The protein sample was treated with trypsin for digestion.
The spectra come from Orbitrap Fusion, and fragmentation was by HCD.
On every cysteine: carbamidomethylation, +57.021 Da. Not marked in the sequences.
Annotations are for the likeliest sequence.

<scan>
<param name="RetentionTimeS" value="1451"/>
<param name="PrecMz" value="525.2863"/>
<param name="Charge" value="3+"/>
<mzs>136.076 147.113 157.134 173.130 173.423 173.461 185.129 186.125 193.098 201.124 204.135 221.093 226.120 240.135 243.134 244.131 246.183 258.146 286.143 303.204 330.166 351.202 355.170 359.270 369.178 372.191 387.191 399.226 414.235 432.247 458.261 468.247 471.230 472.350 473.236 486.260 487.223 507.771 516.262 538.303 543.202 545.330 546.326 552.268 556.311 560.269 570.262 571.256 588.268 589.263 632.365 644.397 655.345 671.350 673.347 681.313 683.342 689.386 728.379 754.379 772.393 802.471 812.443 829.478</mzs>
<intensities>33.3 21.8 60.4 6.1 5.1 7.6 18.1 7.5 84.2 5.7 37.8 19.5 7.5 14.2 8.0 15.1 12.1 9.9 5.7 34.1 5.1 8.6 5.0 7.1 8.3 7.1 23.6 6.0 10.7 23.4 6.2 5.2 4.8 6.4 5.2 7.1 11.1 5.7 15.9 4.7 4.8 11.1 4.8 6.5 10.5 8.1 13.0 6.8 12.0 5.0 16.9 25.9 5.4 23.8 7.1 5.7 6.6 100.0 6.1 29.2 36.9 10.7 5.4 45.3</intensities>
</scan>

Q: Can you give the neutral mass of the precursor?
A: Taking the proton mass 1.00728 off the m/z and then multiplying by 3 gives 1572.837 Da.

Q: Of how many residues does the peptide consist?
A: Peptide length = 15 residues.

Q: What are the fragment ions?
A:
147.113: y1 +K
204.135: y2 +G
303.204: y3 +V
432.247: y4 +E
545.330: y5 +I
632.365: y6 +S
689.386: y7 +G
802.471: y8 +I
185.129: b2 +AI
556.311: b5 +DKQ
772.393: b7 +DT
186.125: y2-H2O
414.235: y4-H2O
538.303: b5-H2O
754.379: b7-H2O
157.134: a2
173.130: internal-SI-CO
201.124: internal-SI
240.135: internal-IGS-H2O
243.134: internal-IE
244.131: internal-DK
258.146: internal-IGS
286.143: internal-EVG
330.166: internal-DTI
372.191: internal-DKQ
387.191: internal-DTIG
399.226: internal-IEVG
473.236: internal-KQDT

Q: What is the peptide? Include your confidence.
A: AIDKQDTIGSIEVGK
Assignment confidence: almost certain

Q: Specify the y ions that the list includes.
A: y1, y2, y3, y4, y5, y6, y7 and y8.